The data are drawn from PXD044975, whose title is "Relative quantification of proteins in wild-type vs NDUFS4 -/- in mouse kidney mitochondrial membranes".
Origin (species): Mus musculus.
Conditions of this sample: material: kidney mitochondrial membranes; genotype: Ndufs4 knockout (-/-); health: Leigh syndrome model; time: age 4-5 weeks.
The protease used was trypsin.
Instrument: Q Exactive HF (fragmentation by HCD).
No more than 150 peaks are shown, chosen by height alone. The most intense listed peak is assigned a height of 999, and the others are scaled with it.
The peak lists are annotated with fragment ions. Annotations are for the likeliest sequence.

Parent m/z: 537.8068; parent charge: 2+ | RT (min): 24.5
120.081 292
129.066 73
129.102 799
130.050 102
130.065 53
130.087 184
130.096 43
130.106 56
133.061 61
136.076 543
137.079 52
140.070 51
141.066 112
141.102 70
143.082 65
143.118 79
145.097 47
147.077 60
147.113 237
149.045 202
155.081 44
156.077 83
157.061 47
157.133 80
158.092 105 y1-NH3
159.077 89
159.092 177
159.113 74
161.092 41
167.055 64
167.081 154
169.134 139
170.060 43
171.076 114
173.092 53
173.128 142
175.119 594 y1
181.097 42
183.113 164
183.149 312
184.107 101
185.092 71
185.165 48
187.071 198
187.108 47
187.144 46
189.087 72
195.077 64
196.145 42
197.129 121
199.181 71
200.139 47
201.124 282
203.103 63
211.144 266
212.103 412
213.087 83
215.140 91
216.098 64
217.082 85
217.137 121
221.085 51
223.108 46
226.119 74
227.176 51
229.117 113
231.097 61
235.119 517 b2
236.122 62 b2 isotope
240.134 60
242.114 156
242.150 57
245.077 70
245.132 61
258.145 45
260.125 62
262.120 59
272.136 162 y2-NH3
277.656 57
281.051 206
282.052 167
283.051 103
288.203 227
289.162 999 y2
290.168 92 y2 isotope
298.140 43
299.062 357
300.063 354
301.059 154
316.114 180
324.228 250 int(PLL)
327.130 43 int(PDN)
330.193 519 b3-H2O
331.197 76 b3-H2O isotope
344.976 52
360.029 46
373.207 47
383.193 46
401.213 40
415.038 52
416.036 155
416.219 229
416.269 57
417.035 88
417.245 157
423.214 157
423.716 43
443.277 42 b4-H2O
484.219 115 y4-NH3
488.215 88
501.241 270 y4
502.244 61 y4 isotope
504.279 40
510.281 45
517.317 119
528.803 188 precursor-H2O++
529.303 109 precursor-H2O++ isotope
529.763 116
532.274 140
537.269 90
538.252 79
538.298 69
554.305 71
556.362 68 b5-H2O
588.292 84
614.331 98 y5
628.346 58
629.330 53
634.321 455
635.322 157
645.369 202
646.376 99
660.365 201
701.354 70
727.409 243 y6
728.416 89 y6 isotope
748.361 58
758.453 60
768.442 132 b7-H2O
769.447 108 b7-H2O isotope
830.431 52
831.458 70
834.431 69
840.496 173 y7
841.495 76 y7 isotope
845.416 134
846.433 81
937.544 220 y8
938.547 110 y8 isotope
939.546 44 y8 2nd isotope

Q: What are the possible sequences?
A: HPLLIPDNR (confidence 0.99)

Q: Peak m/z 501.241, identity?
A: What appears at m/z 501.241 is y4, namely the last 4 residues (PDNR), charge 1+.

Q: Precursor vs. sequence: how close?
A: Calculated m/z 537.8064 implies an error of +0.8 ppm.

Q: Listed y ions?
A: y1, y2, y4, y5, y6, y7 and y8.

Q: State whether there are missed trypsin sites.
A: No, none.